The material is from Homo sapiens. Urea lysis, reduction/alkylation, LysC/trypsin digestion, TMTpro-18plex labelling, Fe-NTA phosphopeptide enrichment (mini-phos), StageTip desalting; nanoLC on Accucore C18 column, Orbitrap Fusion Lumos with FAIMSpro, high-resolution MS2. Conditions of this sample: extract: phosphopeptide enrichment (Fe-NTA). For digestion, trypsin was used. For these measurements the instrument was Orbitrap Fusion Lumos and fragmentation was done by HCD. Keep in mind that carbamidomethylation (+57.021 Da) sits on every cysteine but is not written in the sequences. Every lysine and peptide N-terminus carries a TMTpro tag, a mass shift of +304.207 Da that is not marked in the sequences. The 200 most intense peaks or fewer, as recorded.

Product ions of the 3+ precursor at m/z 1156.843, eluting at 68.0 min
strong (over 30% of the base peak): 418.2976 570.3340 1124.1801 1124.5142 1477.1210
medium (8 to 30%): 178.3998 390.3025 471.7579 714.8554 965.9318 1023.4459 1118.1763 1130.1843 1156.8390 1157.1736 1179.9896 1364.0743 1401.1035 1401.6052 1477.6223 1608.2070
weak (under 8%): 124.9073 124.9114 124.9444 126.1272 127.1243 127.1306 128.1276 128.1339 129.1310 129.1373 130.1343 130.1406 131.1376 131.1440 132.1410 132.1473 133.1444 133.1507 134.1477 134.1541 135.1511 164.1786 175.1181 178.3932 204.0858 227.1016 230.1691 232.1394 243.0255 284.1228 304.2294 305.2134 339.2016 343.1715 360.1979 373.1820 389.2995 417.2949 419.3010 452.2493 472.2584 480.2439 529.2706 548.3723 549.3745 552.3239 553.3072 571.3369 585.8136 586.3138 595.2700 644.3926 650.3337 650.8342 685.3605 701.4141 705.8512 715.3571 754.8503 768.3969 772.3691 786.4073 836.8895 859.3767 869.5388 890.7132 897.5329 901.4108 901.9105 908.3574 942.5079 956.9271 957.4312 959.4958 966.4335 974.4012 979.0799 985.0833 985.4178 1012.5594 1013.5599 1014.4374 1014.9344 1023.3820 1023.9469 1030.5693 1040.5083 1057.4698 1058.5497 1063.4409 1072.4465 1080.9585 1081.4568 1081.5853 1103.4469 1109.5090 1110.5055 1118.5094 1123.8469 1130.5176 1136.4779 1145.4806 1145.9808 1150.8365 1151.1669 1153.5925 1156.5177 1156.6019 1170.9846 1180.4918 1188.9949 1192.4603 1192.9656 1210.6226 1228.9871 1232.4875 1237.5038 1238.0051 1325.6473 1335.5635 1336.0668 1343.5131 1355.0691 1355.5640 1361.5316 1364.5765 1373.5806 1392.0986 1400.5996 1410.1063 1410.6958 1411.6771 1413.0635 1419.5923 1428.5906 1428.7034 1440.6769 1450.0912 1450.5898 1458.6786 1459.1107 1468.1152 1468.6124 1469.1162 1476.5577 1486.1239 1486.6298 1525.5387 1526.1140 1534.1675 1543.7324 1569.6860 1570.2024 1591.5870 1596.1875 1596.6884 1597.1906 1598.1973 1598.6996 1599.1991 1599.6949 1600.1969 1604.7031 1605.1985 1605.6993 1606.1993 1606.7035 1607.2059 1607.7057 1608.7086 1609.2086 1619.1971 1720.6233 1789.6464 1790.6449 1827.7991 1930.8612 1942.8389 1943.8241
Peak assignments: 175.1181 -> y1; 232.1394 -> y2; 360.1979 -> y3; 570.3340 -> y5; 685.3605 -> y6; 786.4073 -> y7; 942.5079 -> y8; 471.7579 -> y8++; 529.2706 -> y9++; 585.8136 -> y10++; 650.3337 -> y11++; 1428.7034 -> y12; 714.8554 -> y12++; 1543.7324 -> y13; 772.3691 -> y13++; 836.8895 -> y14++; 901.4108 -> y15++; 1930.8612 -> y16; 965.9318 -> y16++; 1023.4459 -> y17++; 1080.9585 -> y18++; 1145.4806 -> y19++; 1228.9871 -> y20++; 1413.0635 -> y24++; 1526.1140 -> y26++; 418.2976 -> b1; 644.3926 -> b3; 701.4141 -> b4; 897.5329 -> b6; 1012.5594 -> b7; 1450.0912 -> b22++; 1619.1971 -> b25++; 343.1715 -> y3-NH3; 553.3072 -> y5-NH3; 768.3969 -> y7-H2O; 1040.5083 -> y9-NH3; 1153.5925 -> y10-NH3; 1410.6958 -> y12-H2O; 1411.6771 -> y12-NH3; 705.8512 -> y12-H2O++; 956.9271 -> y16-H2O++; 1014.4374 -> y17-H2O++; 1072.4465 -> y18-NH3++; 1136.4779 -> y19-H2O++; 1179.9896 -> y20-H3PO4++; 1237.5038 -> y21-H3PO4++; 1335.5635 -> y23-H3PO4++; 1364.0743 -> y24-H3PO4++; 1428.5906 -> y25-H3PO4++; 1477.1210 -> y26-H3PO4++; 1081.5853 -> b8-H3PO4; 1210.6226 -> b9-H3PO4; 1325.6473 -> b10-H3PO4; 1440.6769 -> b11-H3PO4; 1827.7991 -> b14-H3PO4; 1942.8389 -> b15-H3PO4; 1401.1035 -> b22-H3PO4++; 390.3025 -> a1; 869.5388 -> a6; 1124.1801 -> p-H3PO4+++; 1150.8365 -> p-H2O+++; 1156.8390 -> p+++; 227.1016 -> int PE; 284.1228 -> int PEG; 339.2016 -> int PLQ; 373.1820 -> int DRT; 480.2439 -> int PEGPV; 595.2700 -> int PEGPVD; 305.2134 -> cleaved tag; 126.1272 -> reporter; 127.1243 -> reporter; 127.1306 -> reporter; 128.1276 -> reporter; 128.1339 -> reporter; 129.1310 -> reporter; 129.1373 -> reporter; 130.1343 -> reporter; 130.1406 -> reporter; 131.1376 -> reporter; 131.1440 -> reporter; 132.1410 -> reporter; 132.1473 -> reporter; 133.1444 -> reporter; 133.1507 -> reporter; 134.1477 -> reporter; 134.1541 -> reporter; 135.1511 -> reporter; 419.3010 -> b1 isotope; 472.2584 -> y8++ isotope; 571.3369 -> y5 isotope; 586.3138 -> y10++ isotope; 650.8342 -> y11++ isotope; 715.3571 -> y12++ isotope; 901.9105 -> y15++ isotope; 957.4312 -> y16-H2O++ isotope; 966.4335 -> y16++ isotope; 1013.5599 -> b7 isotope; 1014.9344 -> y17-H2O++ isotope; 1023.9469 -> y17++ isotope; 1081.4568 -> y18++ isotope; 1124.5142 -> p-H3PO4+++ isotope; 1145.9808 -> y19++ isotope; 1151.1669 -> p-H2O+++ isotope; 1157.1736 -> p+++ isotope; 1180.4918 -> y20-H3PO4++ isotope; 1238.0051 -> y21-H3PO4++ isotope; 1336.0668 -> y23-H3PO4++ isotope; 1364.5765 -> y24-H3PO4++ isotope; 1401.6052 -> b22-H3PO4++ isotope; 1450.5898 -> b22++ isotope; 1477.6223 -> y26-H3PO4++ isotope
Proposed sequence: LPEGPVDS[Phospho]EDDEEEDEEIDRTDPLQGR
Match confidence: 99%
Modified residues: phosphorylation on S8; Chemical formula: C133[13C]7H220N35[15N]2O63P; Calculated monoisotopic mass: 3467.5062 Da; Bonds covered: 23 of 26; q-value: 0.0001; Protein: Rap guanine nucleotide exchange factor 6 (RAPGEF6, Q8TEU7); Residues: 223-249; Residues whose order the peaks leave open: P2-E3, P5-V6, P23-L24